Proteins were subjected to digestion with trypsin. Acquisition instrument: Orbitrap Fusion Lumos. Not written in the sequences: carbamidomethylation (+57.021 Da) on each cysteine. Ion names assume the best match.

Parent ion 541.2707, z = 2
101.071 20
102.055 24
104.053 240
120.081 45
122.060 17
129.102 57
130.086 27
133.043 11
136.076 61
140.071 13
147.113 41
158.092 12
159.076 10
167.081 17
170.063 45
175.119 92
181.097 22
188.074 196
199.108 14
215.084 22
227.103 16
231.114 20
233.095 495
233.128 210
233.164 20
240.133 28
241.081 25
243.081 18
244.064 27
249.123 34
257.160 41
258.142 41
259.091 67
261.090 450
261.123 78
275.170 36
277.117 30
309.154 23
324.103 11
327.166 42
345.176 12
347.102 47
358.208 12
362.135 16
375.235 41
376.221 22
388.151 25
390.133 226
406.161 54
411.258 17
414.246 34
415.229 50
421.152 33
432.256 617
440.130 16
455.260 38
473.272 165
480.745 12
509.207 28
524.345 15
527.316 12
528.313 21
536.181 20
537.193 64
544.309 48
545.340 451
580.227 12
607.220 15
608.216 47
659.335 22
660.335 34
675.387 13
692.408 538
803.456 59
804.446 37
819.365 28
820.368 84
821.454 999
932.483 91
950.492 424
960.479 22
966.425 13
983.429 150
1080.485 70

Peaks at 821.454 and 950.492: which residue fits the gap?
The two peaks differ by 129.038; this matches glutamate (E), residue mass 129.043.

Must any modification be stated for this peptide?
No, there is none to report.

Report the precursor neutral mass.
M = (m/z − 1.00728) × 2 = 1080.527 Da.

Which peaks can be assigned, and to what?
y1 (175.12), y3 (375.24), y4 (432.26), y5 (545.34), y6 (692.41), y7 (821.45), y8 (950.49), b2 (261.09), b3 (390.13), y1-NH3 (158.09), y2-NH3 (257.16), y3-NH3 (358.21), y4-H2O (414.25), y4-NH3 (415.23), y5-NH3 (528.31), y6-NH3 (675.39), y8-H2O (932.48), b2-H2O (243.08), a2 (233.10), a3 (362.14), int. GT (159.08), int. GTV-H2O (240.13), int. EE-H2O (241.08), int. EF-CO (249.12), int. GTV (258.14), int. EE (259.09), int. EF (277.12), int. EEF-H2O (388.15), int. EEF (406.16), E immonium (102.06), M immonium (104.05), F immonium (120.08)

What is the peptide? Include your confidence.
1) MEEFIGTVR (prob. 99%)

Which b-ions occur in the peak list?
b2 and b3.